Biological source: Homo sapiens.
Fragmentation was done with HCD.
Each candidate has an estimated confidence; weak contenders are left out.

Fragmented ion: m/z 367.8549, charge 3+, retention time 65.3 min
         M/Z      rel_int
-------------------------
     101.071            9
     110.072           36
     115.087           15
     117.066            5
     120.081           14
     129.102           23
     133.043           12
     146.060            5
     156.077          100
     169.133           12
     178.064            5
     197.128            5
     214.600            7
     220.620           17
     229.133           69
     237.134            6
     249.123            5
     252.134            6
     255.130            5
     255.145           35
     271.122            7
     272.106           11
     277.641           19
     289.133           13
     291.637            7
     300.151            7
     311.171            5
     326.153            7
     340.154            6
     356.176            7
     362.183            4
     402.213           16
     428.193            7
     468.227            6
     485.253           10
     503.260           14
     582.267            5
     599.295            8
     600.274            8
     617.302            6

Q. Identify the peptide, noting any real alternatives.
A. C[Carbamidomethyl]KPVNTFVH
P(correct): 98%

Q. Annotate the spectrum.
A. 110.072 -> immonium H; 120.081 -> immonium F; 133.043 -> a1+; 156.077 -> y1+; 169.133 -> internal PV-CO; 197.128 -> internal PV; 237.134 -> y2-H2O+; 249.123 -> internal TF; 252.134 -> y4++; 255.145 -> y2+; 271.122 -> b2-H2O+; 272.106 -> b2-NH3+; 289.133 -> b2+; 291.637 -> b5-NH3++; 300.151 -> b5++; 311.171 -> internal PVN; 402.213 -> y3+; 468.227 -> b4-NH3+; 485.253 -> b4+; 503.260 -> y4+; 582.267 -> b5-NH3+; 599.295 -> b5+; 600.274 -> y5-NH3+; 617.302 -> y5+

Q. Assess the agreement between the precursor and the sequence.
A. Error in ppm: -0.8 (calculated m/z 367.8552).

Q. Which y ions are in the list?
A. y1, y2, y3, y4 and y5.

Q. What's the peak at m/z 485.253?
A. The ion b4+ accounts for m/z 485.253: the first 4 residues (CKPV), charge 1+.

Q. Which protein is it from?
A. Ribonuclease pancreatic (RNASE1, P07998), residues 68 to 76.